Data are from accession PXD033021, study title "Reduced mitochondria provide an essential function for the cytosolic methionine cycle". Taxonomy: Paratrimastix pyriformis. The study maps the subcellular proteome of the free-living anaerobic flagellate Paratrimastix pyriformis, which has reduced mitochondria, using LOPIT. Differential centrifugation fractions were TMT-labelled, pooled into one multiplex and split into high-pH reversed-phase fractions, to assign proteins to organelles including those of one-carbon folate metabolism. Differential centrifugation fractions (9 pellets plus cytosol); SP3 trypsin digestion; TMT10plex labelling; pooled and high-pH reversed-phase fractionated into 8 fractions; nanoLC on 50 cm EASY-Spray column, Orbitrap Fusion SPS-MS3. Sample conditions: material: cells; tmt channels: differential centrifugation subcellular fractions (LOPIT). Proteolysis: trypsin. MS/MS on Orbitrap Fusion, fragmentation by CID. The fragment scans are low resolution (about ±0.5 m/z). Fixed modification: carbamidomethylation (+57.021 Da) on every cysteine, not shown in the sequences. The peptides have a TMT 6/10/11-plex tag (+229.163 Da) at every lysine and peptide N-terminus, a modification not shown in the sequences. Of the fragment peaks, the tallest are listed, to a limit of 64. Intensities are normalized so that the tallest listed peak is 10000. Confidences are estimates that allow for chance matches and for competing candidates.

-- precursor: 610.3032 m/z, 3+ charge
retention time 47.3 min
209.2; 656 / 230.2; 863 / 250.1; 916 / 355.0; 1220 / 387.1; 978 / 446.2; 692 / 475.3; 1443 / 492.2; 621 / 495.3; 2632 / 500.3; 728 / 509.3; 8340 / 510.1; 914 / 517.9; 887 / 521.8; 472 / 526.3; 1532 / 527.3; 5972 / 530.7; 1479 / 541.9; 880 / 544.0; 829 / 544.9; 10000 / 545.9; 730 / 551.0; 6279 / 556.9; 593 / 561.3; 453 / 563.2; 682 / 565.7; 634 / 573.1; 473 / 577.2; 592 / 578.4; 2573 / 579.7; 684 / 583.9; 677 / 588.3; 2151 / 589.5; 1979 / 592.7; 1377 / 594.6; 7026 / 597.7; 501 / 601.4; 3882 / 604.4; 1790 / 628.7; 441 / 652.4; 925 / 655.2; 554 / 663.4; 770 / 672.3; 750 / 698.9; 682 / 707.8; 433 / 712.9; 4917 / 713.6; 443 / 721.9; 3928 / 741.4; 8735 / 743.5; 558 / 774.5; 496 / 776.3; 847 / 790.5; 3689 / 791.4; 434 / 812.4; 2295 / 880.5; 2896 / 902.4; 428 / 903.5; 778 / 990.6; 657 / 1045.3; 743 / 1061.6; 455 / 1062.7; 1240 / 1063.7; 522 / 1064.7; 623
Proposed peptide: APQPAGEHAPASVHAC - confident
Mods: only the fixed ones
Elemental formula: C75[13C]4H122N23[15N]O24S
Calculated mass: 1827.8889 Da
Precursor error: -0.6 ppm
Backbone bonds with an ion: 9 of 15
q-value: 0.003
Fragment assignments: [(544.9, "b9^2+"), (741.4, "y7"), (509.3, "b8^2+"), (551.0, "b15^3+"), (527.3, "b14^3+"), (712.9, "b13-H2O^2+"), (721.9, "b13^2+"), (790.5, "b14^2+"), (880.5, "b7"), (812.4, "y8"), (526.3, "b3"), (530.7, "y10-H2O^2+"), (475.3, "y9^2+"), (387.1, "y3"), (652.4, "y13^2+"), (250.1, "y2"), (672.3, "b12^2+"), (573.1, "y5")]